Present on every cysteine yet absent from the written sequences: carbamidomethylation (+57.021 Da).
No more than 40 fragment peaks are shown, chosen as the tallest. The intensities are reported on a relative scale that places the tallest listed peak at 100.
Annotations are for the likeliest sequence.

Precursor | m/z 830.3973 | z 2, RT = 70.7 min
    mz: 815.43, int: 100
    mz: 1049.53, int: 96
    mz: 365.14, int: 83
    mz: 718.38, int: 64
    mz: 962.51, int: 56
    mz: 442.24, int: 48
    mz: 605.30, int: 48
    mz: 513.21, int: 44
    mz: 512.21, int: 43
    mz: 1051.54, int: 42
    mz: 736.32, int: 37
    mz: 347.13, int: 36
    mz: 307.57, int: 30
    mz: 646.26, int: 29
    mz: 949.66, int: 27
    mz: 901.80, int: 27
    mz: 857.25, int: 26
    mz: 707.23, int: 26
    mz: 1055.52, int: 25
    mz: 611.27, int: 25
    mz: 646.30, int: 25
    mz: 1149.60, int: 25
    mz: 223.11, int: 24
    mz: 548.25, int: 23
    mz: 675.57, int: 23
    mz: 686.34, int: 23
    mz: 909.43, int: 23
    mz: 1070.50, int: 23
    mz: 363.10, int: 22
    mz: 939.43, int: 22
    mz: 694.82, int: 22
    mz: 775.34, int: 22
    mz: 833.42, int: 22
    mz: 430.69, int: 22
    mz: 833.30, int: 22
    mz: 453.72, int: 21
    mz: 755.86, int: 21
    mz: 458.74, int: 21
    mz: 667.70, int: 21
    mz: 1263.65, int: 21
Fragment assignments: 442.24 [y4+] | 605.30 [y5+ +Y] | 718.38 [y6+ +L] | 815.43 [y7+ +P] | 962.51 [y8+ +F] | 1049.53 [y9+ +S] | 365.14 [b3+ +YSN] | 512.21 [b4+ +F] | 611.27 [b5+ +V] | 1055.52 [b9+] | 347.13 [b3-H2O+] | 223.11 [a2+]
Likeliest peptide: YSNFVSFPLYLN[Ammonia-loss]GR
Probability: 70%
Alternatives: none
Neutral mass: 1658.780 Da

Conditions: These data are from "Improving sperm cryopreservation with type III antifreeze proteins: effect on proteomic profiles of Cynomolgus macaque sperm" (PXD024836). Sample conditions: organism: Macaca fascicularis; material: sperm. Digest: trypsin. Acquisition was done on timsTOF Pro.